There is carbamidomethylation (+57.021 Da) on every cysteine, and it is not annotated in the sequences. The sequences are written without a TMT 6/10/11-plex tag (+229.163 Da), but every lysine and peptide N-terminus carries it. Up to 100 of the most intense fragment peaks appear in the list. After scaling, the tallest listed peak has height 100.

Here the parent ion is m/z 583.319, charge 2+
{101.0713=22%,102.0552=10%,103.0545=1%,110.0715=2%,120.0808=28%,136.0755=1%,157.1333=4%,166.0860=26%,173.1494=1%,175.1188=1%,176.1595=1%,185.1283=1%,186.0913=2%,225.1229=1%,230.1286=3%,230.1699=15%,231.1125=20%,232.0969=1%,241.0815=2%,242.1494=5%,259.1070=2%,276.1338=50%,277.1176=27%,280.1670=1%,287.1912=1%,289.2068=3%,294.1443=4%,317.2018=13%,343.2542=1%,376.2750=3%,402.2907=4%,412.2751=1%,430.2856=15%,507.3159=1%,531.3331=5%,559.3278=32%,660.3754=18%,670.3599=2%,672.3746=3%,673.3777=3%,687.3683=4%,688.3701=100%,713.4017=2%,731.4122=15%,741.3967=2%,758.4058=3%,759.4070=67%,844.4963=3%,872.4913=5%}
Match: SLEEAIQF, 99%
PTMs: only the fixed ones | Chemical formula: C50[13C]4H85N10[15N]O17 | Calculated mass: 1164.6229 Da | Explained intensity: 89% | Bonds covered: 7 of 7 | Taxon: Homo sapiens | Peptide ends: one end was not made by the enzyme
Assignments: 101.0713: imm Q | 102.0552: imm E | 120.0808: imm F | 157.1333: internal AI-CO | 166.0860: y1 | 185.1283: internal AI | 230.1699: intact tag | 242.1494: internal IQ | 276.1338: y2-H2O | 277.1176: y2-NH3 | 289.2068: a1 | 294.1443: y2 | 317.2018: b1 | 402.2907: a2 | 412.2751: b2-H2O | 430.2856: b2 | 531.3331: a3 | 559.3278: b3 | 660.3754: a4 | 670.3599: b4-H2O | 688.3701: b4 | 731.4122: a5 | 741.3967: b5-H2O | 759.4070: b5 | 844.4963: a6 | 872.4913: b6

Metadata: The analysed material came from Homo sapiens. Experimental condition: run type: fraction series; material: corneal stroma tissue (surgical lenticule); clinical group: myopia; tmt channels: low myopia (3 pools) and high myopia (3 pools); fraction: fraction 5. The protease here was trypsin. Note that the data were acquired on Q Exactive with HCD fragmentation.